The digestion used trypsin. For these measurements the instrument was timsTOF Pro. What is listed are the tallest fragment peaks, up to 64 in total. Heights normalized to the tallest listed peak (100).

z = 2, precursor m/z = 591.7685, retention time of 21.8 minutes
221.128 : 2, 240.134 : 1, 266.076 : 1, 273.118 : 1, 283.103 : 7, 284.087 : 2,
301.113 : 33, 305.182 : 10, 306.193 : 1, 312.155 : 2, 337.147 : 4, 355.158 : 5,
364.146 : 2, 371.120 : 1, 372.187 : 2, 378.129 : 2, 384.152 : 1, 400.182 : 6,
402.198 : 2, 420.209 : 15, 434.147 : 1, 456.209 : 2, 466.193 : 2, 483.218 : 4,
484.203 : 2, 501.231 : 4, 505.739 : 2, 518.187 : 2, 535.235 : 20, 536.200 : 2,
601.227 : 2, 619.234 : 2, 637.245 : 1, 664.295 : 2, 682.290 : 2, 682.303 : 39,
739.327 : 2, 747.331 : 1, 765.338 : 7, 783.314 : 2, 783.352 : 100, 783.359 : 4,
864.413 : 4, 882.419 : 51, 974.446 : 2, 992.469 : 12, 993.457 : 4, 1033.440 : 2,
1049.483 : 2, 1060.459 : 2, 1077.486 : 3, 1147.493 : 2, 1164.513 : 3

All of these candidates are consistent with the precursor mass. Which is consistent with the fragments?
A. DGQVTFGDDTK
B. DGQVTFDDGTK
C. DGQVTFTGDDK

B = DGQVTFDDGTK. How many b and y ions match? 8 for A, 10 for B and 8 for C.

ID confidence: almost certain, 99%
Marked peaks: y7 = 783.35, y8 = 882.42, y6 = 682.30, b3 = 301.11, y5 = 535.24, y4 = 420.21, y9-H2O = 992.47, y3 = 305.18, b3-H2O = 283.10, y7-H2O = 765.34, b4 = 400.18, y8-H2O = 864.41, y9-NH3 = 993.46, b5-H2O = 483.22, b5 = 501.23, y6-H2O = 664.30, FDD internal = 378.13, y4-H2O = 402.20, b5-NH3 = 484.20, y10-H2O = 1049.48, y9(2+) = 505.74, a4 = 372.19, b3-NH3 = 284.09, a3 = 273.12